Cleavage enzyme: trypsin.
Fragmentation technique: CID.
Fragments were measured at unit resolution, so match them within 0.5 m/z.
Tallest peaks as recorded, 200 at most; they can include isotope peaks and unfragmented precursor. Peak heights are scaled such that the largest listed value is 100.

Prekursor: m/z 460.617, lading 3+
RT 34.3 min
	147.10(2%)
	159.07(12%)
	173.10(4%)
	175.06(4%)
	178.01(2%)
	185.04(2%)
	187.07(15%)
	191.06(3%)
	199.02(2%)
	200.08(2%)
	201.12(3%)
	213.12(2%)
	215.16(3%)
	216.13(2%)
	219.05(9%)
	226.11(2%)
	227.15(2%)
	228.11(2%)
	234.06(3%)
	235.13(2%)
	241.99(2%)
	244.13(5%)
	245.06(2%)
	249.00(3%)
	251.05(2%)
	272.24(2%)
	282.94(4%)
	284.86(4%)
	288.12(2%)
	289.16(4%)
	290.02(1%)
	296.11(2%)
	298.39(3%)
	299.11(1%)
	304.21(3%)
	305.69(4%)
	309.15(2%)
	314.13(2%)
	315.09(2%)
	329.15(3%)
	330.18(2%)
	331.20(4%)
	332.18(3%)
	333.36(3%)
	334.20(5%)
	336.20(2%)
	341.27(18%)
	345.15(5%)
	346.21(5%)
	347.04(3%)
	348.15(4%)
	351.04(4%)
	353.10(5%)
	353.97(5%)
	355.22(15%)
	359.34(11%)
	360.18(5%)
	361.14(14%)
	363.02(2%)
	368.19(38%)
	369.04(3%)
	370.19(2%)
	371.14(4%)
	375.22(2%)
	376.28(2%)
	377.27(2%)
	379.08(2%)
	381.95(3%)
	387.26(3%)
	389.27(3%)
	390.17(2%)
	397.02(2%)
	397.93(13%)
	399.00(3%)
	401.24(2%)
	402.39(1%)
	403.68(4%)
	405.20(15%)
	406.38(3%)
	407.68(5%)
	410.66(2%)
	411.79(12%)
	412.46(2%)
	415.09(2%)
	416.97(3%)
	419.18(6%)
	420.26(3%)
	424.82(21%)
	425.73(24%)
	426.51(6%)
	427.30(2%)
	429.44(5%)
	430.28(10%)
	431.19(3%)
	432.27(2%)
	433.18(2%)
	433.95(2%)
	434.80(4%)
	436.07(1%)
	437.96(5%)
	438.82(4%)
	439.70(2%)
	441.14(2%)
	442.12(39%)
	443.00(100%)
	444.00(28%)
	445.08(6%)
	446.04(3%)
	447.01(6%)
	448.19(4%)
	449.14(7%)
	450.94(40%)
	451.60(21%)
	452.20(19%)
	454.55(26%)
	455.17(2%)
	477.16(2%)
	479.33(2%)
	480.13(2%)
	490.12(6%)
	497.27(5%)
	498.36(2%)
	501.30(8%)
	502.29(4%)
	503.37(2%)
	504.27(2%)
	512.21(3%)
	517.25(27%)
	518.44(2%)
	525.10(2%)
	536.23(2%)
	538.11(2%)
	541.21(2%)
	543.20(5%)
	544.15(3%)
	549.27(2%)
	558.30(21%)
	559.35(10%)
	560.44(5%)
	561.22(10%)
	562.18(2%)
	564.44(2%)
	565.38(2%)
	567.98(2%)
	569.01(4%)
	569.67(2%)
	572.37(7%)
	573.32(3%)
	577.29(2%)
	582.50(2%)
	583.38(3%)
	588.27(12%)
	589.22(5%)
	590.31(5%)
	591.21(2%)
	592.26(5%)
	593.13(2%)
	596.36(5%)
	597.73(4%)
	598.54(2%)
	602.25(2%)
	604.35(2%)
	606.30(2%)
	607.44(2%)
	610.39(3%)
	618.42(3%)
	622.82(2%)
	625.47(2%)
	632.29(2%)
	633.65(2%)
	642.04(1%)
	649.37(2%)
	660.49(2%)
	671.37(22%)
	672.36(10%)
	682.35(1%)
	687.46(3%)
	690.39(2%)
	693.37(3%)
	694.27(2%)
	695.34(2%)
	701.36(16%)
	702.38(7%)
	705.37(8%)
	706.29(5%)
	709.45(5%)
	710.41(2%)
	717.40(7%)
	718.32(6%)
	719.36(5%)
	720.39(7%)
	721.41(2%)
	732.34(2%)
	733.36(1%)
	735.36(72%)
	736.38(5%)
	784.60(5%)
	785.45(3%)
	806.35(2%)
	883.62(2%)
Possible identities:
- RKPDVLINLSPK, 99%
Mods: none
Elemental formula: C62H110N18O17
Fragment assignments: 442.12 is y8++, 454.55 is precursor-H2O+++, 671.37 is y6, 558.30 is y5, 355.22 is b6++, 411.79 is b7++, 672.36 is y6 M+1, 559.35 is y5 M+1, 596.36 is b5, 244.13 is y2, 497.27 is b4, 709.45 is b6, 331.20 is y3, 883.62 is y8, 710.41 is b6 M+1, 498.36 is b4 M+1